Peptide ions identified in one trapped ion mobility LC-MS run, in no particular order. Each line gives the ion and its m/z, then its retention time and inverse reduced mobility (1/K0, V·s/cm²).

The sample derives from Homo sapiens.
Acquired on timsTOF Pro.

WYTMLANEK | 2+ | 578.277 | 50.0 min | 0.900
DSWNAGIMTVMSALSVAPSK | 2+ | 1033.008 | 105.1 min | 1.194
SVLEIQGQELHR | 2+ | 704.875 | 41.2 min | 1.015
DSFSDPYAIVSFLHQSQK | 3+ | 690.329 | 85.9 min | 0.979
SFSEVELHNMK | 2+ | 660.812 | 37.6 min | 0.989
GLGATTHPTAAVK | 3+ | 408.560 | 23.4 min | 0.775
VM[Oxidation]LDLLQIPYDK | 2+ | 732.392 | 81.4 min | 0.998
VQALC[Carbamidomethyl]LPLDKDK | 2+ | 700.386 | 48.4 min | 1.020
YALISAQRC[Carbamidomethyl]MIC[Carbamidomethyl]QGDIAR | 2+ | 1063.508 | 55.6 min | 1.170
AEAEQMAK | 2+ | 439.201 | 4.4 min | 0.781
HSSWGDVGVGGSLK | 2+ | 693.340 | 41.5 min | 0.973
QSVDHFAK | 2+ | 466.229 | 13.1 min | 0.819
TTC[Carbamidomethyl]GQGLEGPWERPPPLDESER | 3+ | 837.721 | 57.8 min | 0.930
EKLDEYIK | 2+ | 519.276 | 32.1 min | 0.857
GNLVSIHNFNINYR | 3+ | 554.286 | 58.6 min | 0.830
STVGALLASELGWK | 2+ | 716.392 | 87.3 min | 0.997
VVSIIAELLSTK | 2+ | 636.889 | 95.1 min | 0.958
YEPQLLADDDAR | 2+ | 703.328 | 47.4 min | 0.990
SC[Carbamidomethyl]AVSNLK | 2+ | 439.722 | 17.8 min | 0.788
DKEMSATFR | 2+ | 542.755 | 23.8 min | 0.864
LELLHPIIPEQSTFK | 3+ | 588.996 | 71.0 min | 0.835
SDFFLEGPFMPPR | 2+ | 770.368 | 88.1 min | 1.008
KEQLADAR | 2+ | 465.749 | 0.1 min | 0.798
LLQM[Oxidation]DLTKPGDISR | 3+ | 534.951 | 42.7 min | 0.810
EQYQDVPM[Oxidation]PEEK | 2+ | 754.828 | 33.2 min | 0.979
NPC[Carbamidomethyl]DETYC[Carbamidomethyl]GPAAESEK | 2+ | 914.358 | 30.0 min | 1.054
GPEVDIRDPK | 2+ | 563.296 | 27.7 min | 0.895
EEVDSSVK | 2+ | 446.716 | 14.2 min | 0.802
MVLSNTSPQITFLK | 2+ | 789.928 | 70.9 min | 1.057
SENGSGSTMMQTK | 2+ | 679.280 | 21.3 min | 0.937
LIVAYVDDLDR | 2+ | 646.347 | 66.2 min | 0.982
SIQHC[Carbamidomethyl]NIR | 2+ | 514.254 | 9.3 min | 0.850
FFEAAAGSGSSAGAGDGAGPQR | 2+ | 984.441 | 38.9 min | 1.122
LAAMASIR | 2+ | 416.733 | 35.1 min | 0.778
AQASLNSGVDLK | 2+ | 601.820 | 36.9 min | 0.906
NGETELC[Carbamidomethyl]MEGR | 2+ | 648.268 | 31.6 min | 0.910
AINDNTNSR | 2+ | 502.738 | 0.1 min | 0.794
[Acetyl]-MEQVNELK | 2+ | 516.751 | 52.2 min | 0.867
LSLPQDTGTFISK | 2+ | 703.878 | 61.0 min | 0.987
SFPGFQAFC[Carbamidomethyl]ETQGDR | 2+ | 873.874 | 66.7 min | 1.066